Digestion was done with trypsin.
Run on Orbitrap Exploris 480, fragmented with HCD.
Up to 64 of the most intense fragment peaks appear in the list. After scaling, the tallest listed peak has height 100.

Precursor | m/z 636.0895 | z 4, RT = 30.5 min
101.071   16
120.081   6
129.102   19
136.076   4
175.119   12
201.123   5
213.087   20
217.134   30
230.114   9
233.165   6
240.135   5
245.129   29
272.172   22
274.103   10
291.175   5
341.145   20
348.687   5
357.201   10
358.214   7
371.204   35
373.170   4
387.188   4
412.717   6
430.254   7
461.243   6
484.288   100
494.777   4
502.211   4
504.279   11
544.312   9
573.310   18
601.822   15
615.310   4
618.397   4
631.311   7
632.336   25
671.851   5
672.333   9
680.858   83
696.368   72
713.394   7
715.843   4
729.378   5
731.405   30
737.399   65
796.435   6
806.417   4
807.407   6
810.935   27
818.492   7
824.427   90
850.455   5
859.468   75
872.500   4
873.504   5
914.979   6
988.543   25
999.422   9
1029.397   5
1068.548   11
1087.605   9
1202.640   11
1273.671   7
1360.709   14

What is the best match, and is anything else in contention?
#1 RVDIPDQPFISADVEKVQTVER: 99%

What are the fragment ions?
- 175.119: y1
- 504.279: y4
- 632.336: y5
- 731.405: y6
- 430.254: y7^2+
- 988.543: y8
- 494.777: y8^2+
- 1087.605: y9
- 544.312: y9^2+
- 1202.640: y10
- 601.822: y10^2+
- 1273.671: y11
- 1360.709: y12
- 680.858: y12^2+
- 737.399: y13^2+
- 810.935: y14^2+
- 859.468: y15^2+
- 573.310: y15^3+
- 371.204: b3
- 484.288: b4
- 291.175: b5^2+
- 696.368: b6
- 348.687: b6^2+
- 824.427: b7
- 412.717: b7^2+
- 461.243: b8^2+
- 1068.548: b9
- 615.310: y5-NH3
- 713.394: y6-H2O
- 357.201: y6-H2O^2+
- 671.851: y12-H2O^2+
- 850.455: y15-H2O^2+
- 914.979: y16-NH3^2+
- 120.081: b2-NH3^2+
- 806.417: b7-H2O
- 807.407: b7-NH3
- 796.435: a7
- 201.123: int. IS
- 213.087: int. PD
- 217.134: int. PF-CO
- 230.114: int. QT
- 245.129: int. PF
- 274.103: int. SAD
- 341.145: int. PDQ
- 358.214: int. PFI
- 373.170: int. SADV
- 387.188: int. ISAD
- 631.311: int. PFISAD
- 101.071: Q immonium

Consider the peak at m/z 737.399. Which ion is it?
What appears at m/z 737.399 is y13^2+, namely the last 13 residues (ISADVEKVQTVER), charge 2+.

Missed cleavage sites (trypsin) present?
Yes; the enzyme missed 2, after R1 and K16.